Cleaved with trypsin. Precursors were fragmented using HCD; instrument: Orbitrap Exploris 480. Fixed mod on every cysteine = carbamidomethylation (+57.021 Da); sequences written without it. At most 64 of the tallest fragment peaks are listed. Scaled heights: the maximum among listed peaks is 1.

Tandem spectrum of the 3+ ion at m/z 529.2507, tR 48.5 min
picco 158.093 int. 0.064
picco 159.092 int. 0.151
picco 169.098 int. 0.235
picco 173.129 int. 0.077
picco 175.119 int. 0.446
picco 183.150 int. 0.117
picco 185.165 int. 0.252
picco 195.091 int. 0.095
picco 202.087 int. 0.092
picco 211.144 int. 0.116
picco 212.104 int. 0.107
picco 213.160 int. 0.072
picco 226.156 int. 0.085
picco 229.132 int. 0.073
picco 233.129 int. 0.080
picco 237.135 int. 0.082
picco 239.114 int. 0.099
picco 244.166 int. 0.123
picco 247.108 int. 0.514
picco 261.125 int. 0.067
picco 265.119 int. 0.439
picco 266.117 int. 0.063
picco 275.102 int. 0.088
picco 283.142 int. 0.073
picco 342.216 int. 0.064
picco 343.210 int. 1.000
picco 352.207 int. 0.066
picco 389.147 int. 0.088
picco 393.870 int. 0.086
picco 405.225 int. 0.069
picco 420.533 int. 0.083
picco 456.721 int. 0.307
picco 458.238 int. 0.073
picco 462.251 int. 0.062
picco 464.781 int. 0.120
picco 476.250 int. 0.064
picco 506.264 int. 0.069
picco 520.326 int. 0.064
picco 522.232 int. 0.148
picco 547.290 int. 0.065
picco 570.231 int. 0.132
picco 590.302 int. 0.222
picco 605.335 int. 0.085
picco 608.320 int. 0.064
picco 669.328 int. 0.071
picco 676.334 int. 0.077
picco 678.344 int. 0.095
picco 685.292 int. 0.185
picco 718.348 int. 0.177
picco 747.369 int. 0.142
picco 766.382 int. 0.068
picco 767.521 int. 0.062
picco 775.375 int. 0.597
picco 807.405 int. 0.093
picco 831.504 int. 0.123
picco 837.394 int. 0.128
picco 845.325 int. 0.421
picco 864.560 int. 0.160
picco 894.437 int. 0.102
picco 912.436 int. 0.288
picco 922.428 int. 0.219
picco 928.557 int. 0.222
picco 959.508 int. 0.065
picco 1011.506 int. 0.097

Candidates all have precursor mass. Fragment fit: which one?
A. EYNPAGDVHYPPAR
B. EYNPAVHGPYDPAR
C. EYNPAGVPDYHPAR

B. Count of matched b and y ions: 4 for A, 9 for B and 4 for C.

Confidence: 99%
Assignments: 158.093 y1-17; 169.098 int(PA); 175.119 y1; 212.104 int(NP); 229.132 y2-17; 233.129 int(PY-28); 237.135 int(VH); 261.125 int(PY); 265.119 a2; 275.102 b2-18; 283.142 int(NPA); 343.210 y3; 389.147 b3-18; 393.870 y11^3+; 405.225 int(PAVH); 456.721 y8^2+; 458.238 y4; 462.251 int(PAVHG); 590.302 y11^2+; 718.348 y6; 775.375 y7; 912.436 y8; 1011.506 y9